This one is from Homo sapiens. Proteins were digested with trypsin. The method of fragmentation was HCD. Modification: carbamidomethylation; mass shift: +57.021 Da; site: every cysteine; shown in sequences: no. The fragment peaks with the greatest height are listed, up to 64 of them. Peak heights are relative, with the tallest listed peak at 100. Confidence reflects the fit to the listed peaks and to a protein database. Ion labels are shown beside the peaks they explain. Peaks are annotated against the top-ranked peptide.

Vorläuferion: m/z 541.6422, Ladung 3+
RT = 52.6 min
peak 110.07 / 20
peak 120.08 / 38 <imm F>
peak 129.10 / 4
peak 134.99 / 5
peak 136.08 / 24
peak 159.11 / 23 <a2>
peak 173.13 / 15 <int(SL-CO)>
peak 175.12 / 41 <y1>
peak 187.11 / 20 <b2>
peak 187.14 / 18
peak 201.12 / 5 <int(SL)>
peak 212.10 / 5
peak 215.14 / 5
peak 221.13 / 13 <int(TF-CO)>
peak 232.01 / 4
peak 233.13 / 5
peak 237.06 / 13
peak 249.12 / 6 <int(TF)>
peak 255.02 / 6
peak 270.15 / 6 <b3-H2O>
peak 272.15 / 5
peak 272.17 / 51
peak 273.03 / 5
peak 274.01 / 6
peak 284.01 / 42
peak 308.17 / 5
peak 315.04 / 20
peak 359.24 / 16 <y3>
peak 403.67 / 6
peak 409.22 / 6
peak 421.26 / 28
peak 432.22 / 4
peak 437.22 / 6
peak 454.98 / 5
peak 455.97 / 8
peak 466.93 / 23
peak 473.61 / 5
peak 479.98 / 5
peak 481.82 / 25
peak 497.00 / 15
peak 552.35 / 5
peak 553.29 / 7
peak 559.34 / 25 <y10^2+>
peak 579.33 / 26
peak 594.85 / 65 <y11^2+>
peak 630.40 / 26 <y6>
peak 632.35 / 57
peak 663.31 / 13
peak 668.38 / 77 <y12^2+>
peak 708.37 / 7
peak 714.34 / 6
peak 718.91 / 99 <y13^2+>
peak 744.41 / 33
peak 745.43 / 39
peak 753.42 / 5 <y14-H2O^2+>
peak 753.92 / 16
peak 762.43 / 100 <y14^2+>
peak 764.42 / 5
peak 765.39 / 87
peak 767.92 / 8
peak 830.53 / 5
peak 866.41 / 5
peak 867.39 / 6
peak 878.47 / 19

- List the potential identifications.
  VSTFAMRSLASLALR
Estimated probability: 0.99
Competing matches: n/a